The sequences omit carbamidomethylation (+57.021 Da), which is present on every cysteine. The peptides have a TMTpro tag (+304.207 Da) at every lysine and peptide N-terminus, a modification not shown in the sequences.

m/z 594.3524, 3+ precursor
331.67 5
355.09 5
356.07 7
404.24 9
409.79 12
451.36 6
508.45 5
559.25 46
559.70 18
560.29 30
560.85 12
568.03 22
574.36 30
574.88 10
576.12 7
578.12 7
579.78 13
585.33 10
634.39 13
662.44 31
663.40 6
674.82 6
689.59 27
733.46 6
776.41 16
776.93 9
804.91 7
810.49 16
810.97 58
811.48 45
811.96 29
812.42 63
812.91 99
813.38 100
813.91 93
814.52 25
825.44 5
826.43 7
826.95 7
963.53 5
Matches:
1. VTEVTERPGGK, 90%
Modified residues: only the fixed ones | Formula: C65[13C]14H135N17[15N]4O24 | Calculated mass: 1780.0340 Da | Error: +0.8 ppm | Intensity explained: 17% | Protein match: 1-phosphofructokinase (KY5_3682, A0A291QA80) | Residues: 28-38 | Measured neutral mass: 1780.035 Da | Residues whose order the peaks leave open: T2-E3, T5-E6, P8-G9
Peak annotations:
662.44	y4
574.36	y8^2
689.59	y10^2
634.39	b3
409.79	y5^2
404.24	b1
663.40	y4 13C
451.36	y1
733.46	b4
963.53	b6
508.45	y2
331.67	y4^2

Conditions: The sample originates from Streptomyces formicae. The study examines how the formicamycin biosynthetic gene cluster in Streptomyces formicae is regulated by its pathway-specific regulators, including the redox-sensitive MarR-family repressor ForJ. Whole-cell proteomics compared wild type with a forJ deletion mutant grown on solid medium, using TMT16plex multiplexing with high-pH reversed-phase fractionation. Recorded for this sample: material: whole-cell biomass; medium: SFM agar; time: 5 days growth. The protease used was trypsin. Instrument used: Orbitrap Eclipse. Fragmentation used: CID. Low-resolution MS/MS; allow 0.5 m/z on fragment masses.